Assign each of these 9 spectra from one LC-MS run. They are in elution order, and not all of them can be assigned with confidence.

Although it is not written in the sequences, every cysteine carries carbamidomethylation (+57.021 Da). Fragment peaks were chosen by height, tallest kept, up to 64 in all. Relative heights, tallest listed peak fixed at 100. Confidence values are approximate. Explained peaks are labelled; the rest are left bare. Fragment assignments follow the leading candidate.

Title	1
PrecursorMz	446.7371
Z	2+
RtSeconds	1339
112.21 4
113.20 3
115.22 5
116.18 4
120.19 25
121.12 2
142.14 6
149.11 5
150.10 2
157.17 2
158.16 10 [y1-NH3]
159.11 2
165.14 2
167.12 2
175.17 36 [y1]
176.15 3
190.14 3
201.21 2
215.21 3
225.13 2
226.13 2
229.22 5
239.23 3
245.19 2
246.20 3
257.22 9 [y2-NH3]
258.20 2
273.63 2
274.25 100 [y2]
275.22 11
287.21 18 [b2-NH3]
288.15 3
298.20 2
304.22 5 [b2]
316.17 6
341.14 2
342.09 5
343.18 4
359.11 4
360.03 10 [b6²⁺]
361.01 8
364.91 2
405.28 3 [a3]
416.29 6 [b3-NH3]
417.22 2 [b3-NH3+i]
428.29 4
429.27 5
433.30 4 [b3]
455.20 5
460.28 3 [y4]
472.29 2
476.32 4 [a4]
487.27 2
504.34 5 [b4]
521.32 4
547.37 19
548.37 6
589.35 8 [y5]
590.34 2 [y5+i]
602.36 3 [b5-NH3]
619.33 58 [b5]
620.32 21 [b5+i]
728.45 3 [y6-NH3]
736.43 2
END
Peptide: FREADVR (0.98)
Mods: none
Intensity explained: 62%
Source protein: Acetyl-CoA carboxylase, putative (Tb08.10K10.720, Q57YR7)
Residues: 1981-1987
Taxon: Trypanosoma brucei
Residues the ladder does not order: F1-R2

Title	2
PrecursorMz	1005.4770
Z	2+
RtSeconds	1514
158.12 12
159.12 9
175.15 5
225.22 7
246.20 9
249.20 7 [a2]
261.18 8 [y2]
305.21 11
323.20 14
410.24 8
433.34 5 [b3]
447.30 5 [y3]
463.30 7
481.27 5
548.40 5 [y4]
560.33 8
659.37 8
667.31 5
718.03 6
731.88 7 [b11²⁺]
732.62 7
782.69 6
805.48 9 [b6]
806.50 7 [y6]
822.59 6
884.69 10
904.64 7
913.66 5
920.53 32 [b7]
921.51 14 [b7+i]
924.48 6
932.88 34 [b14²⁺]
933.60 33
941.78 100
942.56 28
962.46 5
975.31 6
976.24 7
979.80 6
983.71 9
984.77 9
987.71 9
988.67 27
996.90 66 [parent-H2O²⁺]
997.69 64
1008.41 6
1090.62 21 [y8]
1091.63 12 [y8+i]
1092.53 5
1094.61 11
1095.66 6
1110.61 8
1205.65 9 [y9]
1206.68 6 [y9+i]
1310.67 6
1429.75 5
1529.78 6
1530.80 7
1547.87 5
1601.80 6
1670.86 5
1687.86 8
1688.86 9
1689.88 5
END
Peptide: YIRENEDRQEETWNK (0.99)
Mods: none
Intensity explained: 31%
Source protein: 73 kDa paraflagellar rod protein (PFRC, Q26789)
Residues: 311-325
Taxon: Trypanosoma brucei
Residues the ladder does not order: Y1-R3, E4-E6, R8-Q9

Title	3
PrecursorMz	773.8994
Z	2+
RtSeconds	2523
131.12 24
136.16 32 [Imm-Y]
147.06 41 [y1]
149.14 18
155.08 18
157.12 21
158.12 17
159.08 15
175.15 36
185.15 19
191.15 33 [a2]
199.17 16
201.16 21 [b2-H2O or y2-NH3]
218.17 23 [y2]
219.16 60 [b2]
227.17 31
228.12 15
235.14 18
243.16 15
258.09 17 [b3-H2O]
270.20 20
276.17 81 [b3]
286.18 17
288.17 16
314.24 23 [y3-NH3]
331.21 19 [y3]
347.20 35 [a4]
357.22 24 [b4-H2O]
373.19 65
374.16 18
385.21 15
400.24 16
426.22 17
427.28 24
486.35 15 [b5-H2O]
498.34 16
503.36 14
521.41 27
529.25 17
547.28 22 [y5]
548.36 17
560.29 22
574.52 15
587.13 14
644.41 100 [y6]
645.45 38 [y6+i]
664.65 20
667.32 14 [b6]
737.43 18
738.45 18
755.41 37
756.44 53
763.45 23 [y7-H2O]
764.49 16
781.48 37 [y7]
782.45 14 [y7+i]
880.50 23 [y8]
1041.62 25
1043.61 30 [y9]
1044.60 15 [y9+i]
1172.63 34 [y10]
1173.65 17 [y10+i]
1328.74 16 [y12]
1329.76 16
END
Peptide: FAGVEYVHPSEIAK (0.99)
Mods: none
Intensity explained: 50%
Source protein: Paraflagellar rod protein, putative (28H13.515, Q586U8)
Residues: 519-532
Taxon: Trypanosoma brucei
Residues the ladder does not order: F1-A2, S10-E11

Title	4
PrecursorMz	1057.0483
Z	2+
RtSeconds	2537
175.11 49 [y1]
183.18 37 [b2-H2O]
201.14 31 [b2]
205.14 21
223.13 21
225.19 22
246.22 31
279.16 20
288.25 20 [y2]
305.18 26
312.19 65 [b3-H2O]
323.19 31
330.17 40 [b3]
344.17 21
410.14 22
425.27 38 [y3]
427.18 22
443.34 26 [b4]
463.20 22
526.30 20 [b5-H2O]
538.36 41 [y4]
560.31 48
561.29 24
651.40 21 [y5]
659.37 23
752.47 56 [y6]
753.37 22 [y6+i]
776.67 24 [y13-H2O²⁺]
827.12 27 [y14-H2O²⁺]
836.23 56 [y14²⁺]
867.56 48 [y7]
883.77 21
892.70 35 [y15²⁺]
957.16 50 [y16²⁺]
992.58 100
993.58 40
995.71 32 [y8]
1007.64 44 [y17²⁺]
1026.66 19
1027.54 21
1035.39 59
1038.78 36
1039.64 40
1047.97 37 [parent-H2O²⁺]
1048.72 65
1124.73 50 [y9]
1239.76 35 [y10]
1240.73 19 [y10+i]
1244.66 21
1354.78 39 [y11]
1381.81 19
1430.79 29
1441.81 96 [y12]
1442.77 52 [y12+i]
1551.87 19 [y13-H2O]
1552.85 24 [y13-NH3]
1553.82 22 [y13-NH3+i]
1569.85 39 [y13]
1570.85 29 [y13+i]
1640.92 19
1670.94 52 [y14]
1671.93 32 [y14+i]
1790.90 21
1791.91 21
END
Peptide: VTELTQSDDEKDTILHIR (0.99)
Mods: none
Intensity explained: 60%
Source protein: Uncharacterized protein (Tb11.01.8770, Q380Y7)
Residues: 368-385
Taxon: Trypanosoma brucei
Residues the ladder does not order: none

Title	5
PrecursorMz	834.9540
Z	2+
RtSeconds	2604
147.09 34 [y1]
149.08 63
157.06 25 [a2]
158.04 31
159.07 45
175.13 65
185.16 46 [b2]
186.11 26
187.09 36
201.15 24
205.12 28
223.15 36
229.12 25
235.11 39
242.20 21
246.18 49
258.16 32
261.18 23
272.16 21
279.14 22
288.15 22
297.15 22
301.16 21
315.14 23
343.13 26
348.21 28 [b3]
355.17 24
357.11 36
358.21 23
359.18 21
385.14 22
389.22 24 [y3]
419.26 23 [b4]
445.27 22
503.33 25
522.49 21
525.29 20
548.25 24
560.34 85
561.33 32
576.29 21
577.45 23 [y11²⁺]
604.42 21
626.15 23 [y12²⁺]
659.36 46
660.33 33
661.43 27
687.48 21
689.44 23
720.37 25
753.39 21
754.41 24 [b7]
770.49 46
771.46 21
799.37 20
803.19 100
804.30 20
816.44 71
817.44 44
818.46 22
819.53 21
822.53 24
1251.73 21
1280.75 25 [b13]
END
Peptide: IAYAPHTIAEAAAIEK (0.75); SSACGRLPRVELAPR (0.05)
The fragments do not clearly separate these candidates.

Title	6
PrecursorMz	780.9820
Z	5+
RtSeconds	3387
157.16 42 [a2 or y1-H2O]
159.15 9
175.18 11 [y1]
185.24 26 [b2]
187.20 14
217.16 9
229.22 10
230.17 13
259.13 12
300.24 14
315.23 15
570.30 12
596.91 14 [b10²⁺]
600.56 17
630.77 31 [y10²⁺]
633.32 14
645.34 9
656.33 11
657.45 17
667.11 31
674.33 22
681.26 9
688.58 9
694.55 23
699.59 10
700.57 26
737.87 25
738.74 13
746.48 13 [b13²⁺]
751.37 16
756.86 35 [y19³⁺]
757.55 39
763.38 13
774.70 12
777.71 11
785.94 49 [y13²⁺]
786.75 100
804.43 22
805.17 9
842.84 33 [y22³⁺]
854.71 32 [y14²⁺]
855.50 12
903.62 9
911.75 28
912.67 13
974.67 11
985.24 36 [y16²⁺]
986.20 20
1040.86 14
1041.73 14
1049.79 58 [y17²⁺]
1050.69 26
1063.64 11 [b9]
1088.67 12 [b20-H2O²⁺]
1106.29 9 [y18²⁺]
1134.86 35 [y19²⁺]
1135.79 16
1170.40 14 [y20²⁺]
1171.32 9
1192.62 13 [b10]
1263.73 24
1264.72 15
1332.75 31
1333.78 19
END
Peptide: ALEEFKESEEALDAAGIEFNHPVDENNEEVLTRR (0.99)
Mods: none
Intensity explained: 36%
Source protein: 73 kDa paraflagellar rod protein (Tb03.26J7.510, Q580L2)
Residues: 503-536
Taxon: Trypanosoma brucei
Residues the ladder does not order: A1-L2, E3-E9, A11-L12, F19-N20, P22-D24, E25-R33

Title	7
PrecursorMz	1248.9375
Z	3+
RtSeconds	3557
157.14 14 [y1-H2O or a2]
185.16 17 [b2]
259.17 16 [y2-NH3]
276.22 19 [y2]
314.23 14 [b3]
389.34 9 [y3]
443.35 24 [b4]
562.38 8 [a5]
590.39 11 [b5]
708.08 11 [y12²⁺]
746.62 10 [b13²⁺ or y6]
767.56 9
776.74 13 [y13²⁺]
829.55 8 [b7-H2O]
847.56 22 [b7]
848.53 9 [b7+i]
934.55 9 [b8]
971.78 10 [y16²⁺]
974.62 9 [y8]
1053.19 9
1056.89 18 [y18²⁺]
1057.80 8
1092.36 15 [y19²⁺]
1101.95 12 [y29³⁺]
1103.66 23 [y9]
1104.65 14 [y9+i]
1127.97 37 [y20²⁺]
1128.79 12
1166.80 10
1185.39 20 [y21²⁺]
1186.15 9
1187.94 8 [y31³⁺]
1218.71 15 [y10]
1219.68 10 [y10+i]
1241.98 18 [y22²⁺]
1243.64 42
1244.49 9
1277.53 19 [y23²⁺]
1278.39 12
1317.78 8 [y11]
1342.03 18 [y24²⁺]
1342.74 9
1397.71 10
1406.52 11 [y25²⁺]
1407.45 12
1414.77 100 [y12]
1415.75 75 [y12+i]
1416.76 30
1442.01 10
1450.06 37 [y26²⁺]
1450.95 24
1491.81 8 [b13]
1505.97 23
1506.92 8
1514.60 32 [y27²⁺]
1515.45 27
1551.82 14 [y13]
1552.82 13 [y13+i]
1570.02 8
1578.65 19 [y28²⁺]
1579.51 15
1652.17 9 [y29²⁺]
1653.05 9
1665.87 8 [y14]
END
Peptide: ALEEFKESEEALDAAGIEFNHPVDENNEEVLTR (0.99)
Mods: none
Intensity explained: 72%
Source protein: 73 kDa paraflagellar rod protein (Tb03.26J7.510, Q580L2)
Residues: 503-535
Taxon: Trypanosoma brucei
Residues the ladder does not order: A1-L2, G16-I17, E18-F19, N26-V30, T32-R33

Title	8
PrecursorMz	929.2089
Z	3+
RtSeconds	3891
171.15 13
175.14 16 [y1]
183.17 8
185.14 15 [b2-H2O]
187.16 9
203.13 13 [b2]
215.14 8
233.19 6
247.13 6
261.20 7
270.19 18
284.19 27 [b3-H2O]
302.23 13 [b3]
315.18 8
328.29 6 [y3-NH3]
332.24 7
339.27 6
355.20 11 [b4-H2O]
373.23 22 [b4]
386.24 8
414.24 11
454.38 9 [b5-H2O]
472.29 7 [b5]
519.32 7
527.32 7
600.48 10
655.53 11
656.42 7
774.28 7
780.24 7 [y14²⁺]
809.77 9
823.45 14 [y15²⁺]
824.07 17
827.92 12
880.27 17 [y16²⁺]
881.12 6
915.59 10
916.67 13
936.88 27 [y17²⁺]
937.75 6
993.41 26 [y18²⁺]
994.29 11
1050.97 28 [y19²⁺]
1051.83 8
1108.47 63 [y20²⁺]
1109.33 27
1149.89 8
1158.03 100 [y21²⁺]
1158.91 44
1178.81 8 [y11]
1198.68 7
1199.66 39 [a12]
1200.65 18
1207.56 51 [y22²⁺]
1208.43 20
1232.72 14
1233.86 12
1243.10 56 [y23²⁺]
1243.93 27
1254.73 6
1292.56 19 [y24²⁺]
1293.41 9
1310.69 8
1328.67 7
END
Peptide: TTVAVVDDIILSSHRPVVIQSPLAVR (0.99)
Mods: none
Intensity explained: 56%
Source protein: EF-hand domain-containing protein (Tb04.2L9.1260, Q581Q7)
Residues: 243-268
Taxon: Trypanosoma brucei
Residues the ladder does not order: S13-R15, P16-V25

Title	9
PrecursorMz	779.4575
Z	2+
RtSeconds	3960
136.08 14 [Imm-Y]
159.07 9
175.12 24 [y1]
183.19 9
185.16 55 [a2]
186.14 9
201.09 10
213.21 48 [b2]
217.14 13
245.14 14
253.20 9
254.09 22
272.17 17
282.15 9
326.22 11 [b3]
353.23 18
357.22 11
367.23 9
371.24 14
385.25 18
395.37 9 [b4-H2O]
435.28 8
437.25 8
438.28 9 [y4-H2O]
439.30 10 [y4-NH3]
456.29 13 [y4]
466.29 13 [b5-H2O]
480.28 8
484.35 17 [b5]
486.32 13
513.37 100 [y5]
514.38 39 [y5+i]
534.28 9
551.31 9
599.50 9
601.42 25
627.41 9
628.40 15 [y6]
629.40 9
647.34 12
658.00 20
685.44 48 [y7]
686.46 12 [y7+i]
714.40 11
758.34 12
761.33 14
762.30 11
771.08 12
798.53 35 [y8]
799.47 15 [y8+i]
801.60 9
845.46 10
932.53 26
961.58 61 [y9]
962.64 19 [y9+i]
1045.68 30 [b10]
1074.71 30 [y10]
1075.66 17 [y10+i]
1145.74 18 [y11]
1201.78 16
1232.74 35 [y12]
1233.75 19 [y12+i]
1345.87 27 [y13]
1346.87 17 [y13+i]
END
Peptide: IVLSALYIGDGPLAR (0.99)
Mods: none
Intensity explained: 63%
Source protein: CDP-diacylglycerol--glycerol-3-phosphate 3-phosphatidyltransferase (Tb08.26N11.70, Q582B0)
Residues: 110-124
Taxon: Trypanosoma brucei
Residues the ladder does not order: I1-V2, P12-A14

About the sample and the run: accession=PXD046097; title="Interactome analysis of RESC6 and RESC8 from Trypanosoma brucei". Origin (species): Trypanosoma brucei. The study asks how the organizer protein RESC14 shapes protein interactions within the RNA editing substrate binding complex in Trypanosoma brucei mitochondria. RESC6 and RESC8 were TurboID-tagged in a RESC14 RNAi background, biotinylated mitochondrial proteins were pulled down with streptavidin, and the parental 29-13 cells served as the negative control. Sample conditions: strain: procyclic form 29-13; material: mitochondrial extract; extract: streptavidin pulldown of biotinylated proteins; genotype: parental (no TurboID). The sample was digested using trypsin. The spectra come from Orbitrap Fusion Lumos, and fragmentation was by HCD. Fragment masses are of low resolution, good to about 0.5 m/z.